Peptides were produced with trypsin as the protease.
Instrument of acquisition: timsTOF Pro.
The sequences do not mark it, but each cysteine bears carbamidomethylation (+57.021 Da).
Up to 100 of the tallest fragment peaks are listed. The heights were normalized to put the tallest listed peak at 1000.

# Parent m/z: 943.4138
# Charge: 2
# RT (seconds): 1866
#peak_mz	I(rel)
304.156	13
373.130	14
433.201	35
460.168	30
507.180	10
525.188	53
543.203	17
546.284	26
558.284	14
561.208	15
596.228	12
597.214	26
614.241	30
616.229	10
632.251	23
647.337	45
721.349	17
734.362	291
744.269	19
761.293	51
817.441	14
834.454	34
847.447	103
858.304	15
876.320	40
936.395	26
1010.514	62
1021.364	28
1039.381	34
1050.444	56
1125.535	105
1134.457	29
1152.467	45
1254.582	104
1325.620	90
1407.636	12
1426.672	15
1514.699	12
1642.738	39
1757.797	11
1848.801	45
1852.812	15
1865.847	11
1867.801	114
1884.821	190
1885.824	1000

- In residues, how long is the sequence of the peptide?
  16 amino acid residues.

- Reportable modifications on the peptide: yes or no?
  Negative.

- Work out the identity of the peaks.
  304.16 (y2), 433.20 (y3), 546.28 (y4), 647.34 (y5), 734.36 (y6), 847.45 (y7), 1010.51 (y8), 1125.54 (y9), 1254.58 (y10), 1325.62 (y11), 1426.67 (y12), 1642.74 (y14), 373.13 (b3), 460.17 (b4), 561.21 (b5), 632.25 (b6), 761.29 (b7), 876.32 (b8), 1039.38 (b9), 1152.47 (b10), 543.20 (b5-H2O), 614.24 (b6-H2O), 744.27 (b7-NH3), 858.30 (b8-H2O), 1021.36 (b9-H2O), 1134.46 (b10-H2O), 1885.82 (prec)

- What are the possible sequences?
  {"ENESTAEDYISTLEER": "secure"}